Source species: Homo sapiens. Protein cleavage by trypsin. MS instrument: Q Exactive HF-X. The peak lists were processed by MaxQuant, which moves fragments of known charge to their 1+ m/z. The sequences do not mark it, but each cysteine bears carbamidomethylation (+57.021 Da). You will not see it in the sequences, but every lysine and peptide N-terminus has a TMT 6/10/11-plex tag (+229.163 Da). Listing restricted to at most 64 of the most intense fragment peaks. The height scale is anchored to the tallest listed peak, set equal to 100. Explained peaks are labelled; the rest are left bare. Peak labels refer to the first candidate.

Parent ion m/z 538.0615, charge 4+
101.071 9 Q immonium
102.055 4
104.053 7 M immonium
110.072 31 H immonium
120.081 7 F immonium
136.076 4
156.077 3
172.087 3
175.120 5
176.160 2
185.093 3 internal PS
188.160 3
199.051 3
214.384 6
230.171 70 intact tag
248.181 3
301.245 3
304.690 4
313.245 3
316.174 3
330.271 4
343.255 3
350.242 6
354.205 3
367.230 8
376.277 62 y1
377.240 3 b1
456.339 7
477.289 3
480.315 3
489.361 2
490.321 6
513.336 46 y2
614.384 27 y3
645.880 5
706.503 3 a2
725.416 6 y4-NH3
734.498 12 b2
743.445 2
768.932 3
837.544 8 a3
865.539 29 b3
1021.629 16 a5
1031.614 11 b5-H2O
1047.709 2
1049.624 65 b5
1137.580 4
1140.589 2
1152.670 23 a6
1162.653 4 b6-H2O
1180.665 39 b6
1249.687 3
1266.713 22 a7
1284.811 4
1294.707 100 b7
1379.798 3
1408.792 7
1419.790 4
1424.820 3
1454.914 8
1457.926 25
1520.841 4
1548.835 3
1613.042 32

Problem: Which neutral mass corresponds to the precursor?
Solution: By the relation M = (m/z − 1.00728) × 4, M is 2148.217 Da.

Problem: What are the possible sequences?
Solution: FKMPSMNIQTHK (very high, 99%)

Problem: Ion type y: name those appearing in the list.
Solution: y1, y2 and y3.

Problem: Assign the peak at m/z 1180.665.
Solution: m/z 1180.665, ion b6, the first 6 residues (FKMPSM), charge 1+.

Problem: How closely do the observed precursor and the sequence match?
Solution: Theoretical m/z = 538.0612, thus error = +0.6 ppm.